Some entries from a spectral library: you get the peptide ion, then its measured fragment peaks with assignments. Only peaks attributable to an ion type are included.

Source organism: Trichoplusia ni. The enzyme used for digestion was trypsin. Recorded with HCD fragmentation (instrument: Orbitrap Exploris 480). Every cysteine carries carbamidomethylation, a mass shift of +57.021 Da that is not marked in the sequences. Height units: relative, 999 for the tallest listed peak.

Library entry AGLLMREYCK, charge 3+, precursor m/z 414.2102
129.066	240	b2
129.102	421	y1-H2O
130.086	438	y1-NH3
147.113	396	y1
307.144	316	y2
443.700	450	y6^2
500.240	938	y7^2
585.295	999	y9^2
886.396	312	y6
999.474	453	y7
How sure: almost certain

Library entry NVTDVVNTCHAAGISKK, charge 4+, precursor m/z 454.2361
129.102	519	y1-H2O
130.086	138	y1-NH3
133.043	98	C(cam) immonium
147.113	223	y1
186.123	999	a2
214.118	379	b2
275.208	80	y2
316.150	165	internal VTD
362.240	179	y3
406.241	105	y8^2
430.193	253	b4
449.729	102	precursor-H2O^4
486.259	83	y9^2
501.267	83	a5
529.262	140	b5
532.346	86	y5
536.781	226	y10^2
584.797	114	y11-H2O^2
585.293	244	y11-NH3^2
593.803	548	y11^2
603.383	139	y6
634.824	114	y12-NH3^2
643.337	267	y12^2
674.419	270	y7
692.873	141	y13^2
811.477	157	y8
971.505	110	y9
How sure: almost certain

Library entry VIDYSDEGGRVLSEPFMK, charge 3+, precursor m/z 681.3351
129.102	211	y1-H2O
130.086	152	y1-NH3
136.076	92	Y immonium
147.113	275	y1
185.164	999	a2
201.123	26	internal LS
213.159	246	b2
217.133	76	internal PF-CO
229.118	50	internal ID
245.128	81	internal PF
251.102	163	internal YS
260.143	38	y2-H2O
278.153	255	y2
279.098	55	internal DY
328.186	125	b3
376.169	29	internal PFM
425.221	39	y3
522.274	330	y4
610.826	62	y11^2
675.348	115	y12^2
732.861	55	y13^2
738.345	50	y6
776.376	186	y14^2
851.432	36	y7
857.908	197	y15^2
858.409	281	y15^2 13C
906.419	40	y16-H2O^2
906.916	68	y16-NH3^2
915.421	620	y16^2
915.922	789	y16^2 13C
971.963	129	y17^2
1092.491	52	b10
1220.650	25	y11
How sure: almost certain

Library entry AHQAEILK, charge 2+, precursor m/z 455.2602
129.102	607	y1-H2O
130.086	466	y1-NH3
147.113	696	y1
181.108	320	a2
200.103	70	internal QA
209.103	999	b2
242.186	57	y2-H2O
260.197	264	y2
266.124	80	internal HQ
269.125	63	b5^2
314.172	74	internal AEI
329.146	211	internal QAE
337.161	200	b3
373.282	61	y3
408.199	55	b4
419.742	477	y7^2
442.229	157	internal QAEI
446.252	82	precursor-H2O^2
466.203	62	internal HQAE
502.327	50	y4
537.242	462	b5
573.362	173	y5
622.329	56	a6
650.323	344	b6
683.410	125	y6-H2O
684.391	256	y6-NH3
701.418	421	y6
How sure: almost certain

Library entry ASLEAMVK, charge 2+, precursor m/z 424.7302
129.102	448	y1-H2O
130.086	134	y1-NH3
131.082	826	a2
147.113	589	y1
159.076	455	b2
173.129	460	internal SL-CO
201.087	185	internal EA
201.124	191	internal SL
215.139	131	internal LE-CO
243.134	151	internal LE
246.181	339	y2
302.155	136	internal AMV
314.171	318	internal LEA
332.128	187	internal EAM
377.221	157	y3
445.211	163	internal LEAM
448.258	524	y4
559.293	242	y5-H2O
577.301	999	y5
690.384	649	y6
777.422	346	y7
How sure: almost certain

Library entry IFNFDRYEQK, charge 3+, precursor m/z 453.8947
120.081	999	F immonium
129.102	344	y1-H2O
130.086	154	y1-NH3
136.076	42	Y immonium
147.113	160	y1
233.164	266	a2
234.123	101	internal FN-CO
257.161	82	y2-H2O
258.145	161	y2-NH3
261.160	56	b2
262.119	178	internal FN
275.171	65	y2
484.729	20	y7-NH3^2
493.240	72	y7^2
533.243	39	internal NFDR
541.749	102	y8-NH3^2
550.261	288	y8^2
564.243	22	internal DRYE
615.284	58	y9-NH3^2
623.796	296	y9^2
706.350	31	y5-NH3
723.379	62	y5
821.376	71	y6-NH3
838.405	116	y6
968.451	57	y7-NH3
985.471	169	y7
1082.490	57	y8-NH3
1099.515	110	y8
How sure: almost certain